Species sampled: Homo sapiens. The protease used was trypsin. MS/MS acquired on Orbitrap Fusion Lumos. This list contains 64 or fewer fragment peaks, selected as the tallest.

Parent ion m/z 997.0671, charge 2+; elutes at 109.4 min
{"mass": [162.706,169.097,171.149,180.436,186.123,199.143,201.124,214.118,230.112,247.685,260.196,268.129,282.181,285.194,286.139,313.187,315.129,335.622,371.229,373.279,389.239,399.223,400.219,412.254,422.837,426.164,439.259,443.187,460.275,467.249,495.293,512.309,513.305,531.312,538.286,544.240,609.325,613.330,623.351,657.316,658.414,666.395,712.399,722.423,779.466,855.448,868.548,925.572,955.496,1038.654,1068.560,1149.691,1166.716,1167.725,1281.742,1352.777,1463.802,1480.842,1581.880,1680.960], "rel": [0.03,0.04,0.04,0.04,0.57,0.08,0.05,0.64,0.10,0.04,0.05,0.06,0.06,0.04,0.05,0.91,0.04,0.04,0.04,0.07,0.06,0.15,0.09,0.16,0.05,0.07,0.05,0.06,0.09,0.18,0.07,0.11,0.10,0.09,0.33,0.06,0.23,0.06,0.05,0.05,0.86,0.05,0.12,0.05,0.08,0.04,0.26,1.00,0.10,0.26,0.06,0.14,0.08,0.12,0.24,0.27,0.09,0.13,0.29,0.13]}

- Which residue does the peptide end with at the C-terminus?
  Lysine, written K.

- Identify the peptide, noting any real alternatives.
  NVVVTQADQIGPLPSTLIK
Assignment confidence: almost certain

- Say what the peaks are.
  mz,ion
925.57,y9
313.19,b3
658.41,y6
214.12,b2
186.12,a2
1581.88,y15
1352.78,y13
1038.65,y10
868.55,y8
1281.74,y12
412.25,b4
399.22,internal-LPST
1149.69,y11-NH3
1480.84,y14
1680.96,y16
712.40,b7
1167.73,y11 isotope
512.31,internal-PSTLI
230.11,internal-TQ
513.31,b5
955.50,b9
400.22,internal-VTQA
1463.80,y14-NH3
1166.72,y11
199.14,internal-VV
373.28,y3
495.29,b5-H2O
443.19,internal-QADQ
268.13,internal-PST-H2O
1068.56,b10
286.14,internal-PST
623.35,b6-H2O
201.12,internal-VT
260.20,y2
315.13,internal-QAD
171.15,internal-VV-CO
285.19,a3

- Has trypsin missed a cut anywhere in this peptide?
  No missed cleavages.